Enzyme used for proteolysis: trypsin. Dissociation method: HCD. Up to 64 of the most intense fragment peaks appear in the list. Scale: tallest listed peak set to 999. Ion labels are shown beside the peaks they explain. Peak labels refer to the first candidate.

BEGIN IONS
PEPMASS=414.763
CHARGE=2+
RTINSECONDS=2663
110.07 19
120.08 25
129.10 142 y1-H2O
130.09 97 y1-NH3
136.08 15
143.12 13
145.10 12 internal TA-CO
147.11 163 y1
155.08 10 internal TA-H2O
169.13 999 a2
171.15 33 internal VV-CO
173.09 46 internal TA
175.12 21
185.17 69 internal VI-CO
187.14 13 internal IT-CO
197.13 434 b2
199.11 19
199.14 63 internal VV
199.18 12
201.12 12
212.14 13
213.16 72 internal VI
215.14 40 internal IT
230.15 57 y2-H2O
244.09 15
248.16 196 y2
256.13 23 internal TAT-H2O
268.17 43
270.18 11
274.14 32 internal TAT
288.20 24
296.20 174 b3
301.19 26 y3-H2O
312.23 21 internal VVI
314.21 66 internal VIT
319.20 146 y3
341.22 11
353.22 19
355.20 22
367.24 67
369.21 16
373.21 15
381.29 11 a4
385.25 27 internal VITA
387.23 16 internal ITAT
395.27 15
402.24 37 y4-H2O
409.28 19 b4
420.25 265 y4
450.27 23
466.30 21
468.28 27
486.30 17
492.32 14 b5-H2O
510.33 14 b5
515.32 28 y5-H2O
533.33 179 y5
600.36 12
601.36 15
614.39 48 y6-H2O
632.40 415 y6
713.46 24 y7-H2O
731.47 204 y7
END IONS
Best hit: PVVITATK
Match probability: 99%
Modifications: none
Elemental formula: C38H69N9O11
Intensity explained: 89%
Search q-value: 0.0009
Termini: one end was not made by the enzyme
Residues the ladder does not order: none